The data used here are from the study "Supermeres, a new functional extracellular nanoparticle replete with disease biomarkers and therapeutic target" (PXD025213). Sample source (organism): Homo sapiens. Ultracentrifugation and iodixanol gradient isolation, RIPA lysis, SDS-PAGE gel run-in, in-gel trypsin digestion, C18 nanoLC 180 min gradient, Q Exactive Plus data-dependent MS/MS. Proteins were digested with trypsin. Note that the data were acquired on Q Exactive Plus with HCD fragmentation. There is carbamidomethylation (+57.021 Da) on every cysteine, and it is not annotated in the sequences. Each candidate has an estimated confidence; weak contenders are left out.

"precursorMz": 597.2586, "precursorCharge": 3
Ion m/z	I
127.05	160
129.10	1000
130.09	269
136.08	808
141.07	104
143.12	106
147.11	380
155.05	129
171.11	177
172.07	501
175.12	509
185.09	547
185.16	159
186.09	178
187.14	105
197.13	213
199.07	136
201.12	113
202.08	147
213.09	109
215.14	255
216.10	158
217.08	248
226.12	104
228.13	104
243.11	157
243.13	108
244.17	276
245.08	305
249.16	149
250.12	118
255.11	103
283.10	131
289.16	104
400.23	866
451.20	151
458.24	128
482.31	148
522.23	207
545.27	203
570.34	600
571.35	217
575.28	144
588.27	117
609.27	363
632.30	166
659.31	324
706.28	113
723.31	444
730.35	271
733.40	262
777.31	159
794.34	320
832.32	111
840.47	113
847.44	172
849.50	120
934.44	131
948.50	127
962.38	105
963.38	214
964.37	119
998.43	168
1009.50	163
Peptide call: GNAGQSNYGFANSAM[+15.9949]ER
Match confidence: 0.99
Runners-up: none
Mods: oxidation on M15
Molecular formula: C72H108N24O28S
Monoisotopic mass: 1788.7486 Da
Error: +3.0 ppm
Explained intensity: 35%
Bond coverage: 9 of 16
Source protein: Fatty acid synthase (FASN, P49327)
Residues: 2027-2043
Species: Homo sapiens
Measured neutral mass: 1788.754 Da
Peak labels: imm Y = 136.08, b2-NH3 = 155.05, b2 = 172.07, y1 = 175.12, b3 = 243.11, b4-NH3 = 283.10, y3 = 451.20, y4 = 522.23, y5-CH4SO = 545.27, y5 = 609.27, y6-CH4SO = 659.31, y6-NH3 = 706.28, y6 = 723.31, y7-CH4SO = 730.35, y7-NH3 = 777.31, y7 = 794.34, b9-NH3 = 832.32, y9-CH4SO = 934.44, y9 = 998.43
Apparently also in the isolation window: DETNYGIPQR (2+), giving b2 = 245.08, y3 = 400.23, y5 = 570.34, y6 = 733.40, y7 = 847.44